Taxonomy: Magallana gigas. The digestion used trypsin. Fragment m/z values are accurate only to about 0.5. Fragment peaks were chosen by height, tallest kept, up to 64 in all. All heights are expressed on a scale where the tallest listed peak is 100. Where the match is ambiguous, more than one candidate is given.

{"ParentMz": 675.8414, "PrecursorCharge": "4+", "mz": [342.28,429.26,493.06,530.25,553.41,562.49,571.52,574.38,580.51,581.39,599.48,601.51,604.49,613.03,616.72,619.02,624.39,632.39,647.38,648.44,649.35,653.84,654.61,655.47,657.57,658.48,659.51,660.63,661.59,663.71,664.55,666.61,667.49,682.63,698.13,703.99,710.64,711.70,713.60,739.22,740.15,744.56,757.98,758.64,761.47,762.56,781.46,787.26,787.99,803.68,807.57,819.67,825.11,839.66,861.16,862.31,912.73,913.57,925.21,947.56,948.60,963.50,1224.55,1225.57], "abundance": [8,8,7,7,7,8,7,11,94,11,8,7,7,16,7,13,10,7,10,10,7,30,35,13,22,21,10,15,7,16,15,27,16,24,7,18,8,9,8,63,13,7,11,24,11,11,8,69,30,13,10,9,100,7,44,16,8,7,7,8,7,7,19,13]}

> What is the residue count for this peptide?
Length: 23 residues.

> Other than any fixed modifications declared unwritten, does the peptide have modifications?
Yes, the peptide has oxidation on M6.

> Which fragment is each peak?
553.41	y4
624.39	y5 +A
761.47	y6 +H
963.50	y8 +TT
580.51	y10^2 +PV
653.84	y11^2 +F
682.63	y12^2 +G
493.06	y13^3 +L
803.68	y14^2 +E
861.16	y15^2 +D
925.21	y16^2 +Q
654.61	y17^3 +L
703.99	y18^3 +M[Oxidation]
787.26	y20^3 +SY
825.11	y21^3 +L
342.28	b3 +DLL
429.26	b4 +S
1224.55	b10
819.67	b14^2
762.56	b13-18^2
574.38	y15^3 or b5-18
739.22	b6 or y13^2
1225.57	b10 M+1

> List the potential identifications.
DLLSYM[Oxidation]LQDELGFPVTTHALQHR
ID confidence: 99%
Competing matches: none

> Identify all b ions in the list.
b3, b4, b10 and b14.